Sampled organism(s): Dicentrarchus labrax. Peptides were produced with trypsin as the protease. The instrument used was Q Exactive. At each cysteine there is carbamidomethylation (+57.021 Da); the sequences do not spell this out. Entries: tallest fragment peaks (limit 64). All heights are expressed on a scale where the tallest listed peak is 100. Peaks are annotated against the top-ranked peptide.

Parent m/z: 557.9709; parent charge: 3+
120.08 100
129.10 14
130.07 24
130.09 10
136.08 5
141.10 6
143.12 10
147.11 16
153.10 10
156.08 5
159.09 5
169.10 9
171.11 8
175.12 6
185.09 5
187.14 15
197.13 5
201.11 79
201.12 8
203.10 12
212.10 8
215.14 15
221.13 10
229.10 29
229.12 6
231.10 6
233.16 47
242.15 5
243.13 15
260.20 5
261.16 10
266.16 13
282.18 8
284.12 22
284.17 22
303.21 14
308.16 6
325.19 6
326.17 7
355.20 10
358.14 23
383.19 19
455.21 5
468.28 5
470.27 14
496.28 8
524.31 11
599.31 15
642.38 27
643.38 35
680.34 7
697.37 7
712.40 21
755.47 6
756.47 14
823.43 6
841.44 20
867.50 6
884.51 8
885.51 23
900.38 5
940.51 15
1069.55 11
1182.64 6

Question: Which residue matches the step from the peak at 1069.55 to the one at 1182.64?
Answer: The gap is 113.09, which matches leucine or isoleucine (L/I), residue mass 113.08.

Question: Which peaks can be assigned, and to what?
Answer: 120.08 = Imm-F, 129.10 = y1-H2O, 130.09 = y1-NH3, 147.11 = y1, 233.16 = a2, 261.16 = b2, 266.16 = y2-H2O, 284.17 = y2, 470.27 = y4, 599.31 = y5, 697.37 = y12-H2O²⁺, 712.40 = y6, 823.43 = y7-H2O, 841.44 = y7, 940.51 = y8, 1069.55 = y9, 1182.64 = y10

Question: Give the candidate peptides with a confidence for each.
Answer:
* FLQTLEVELESVHK [0.99]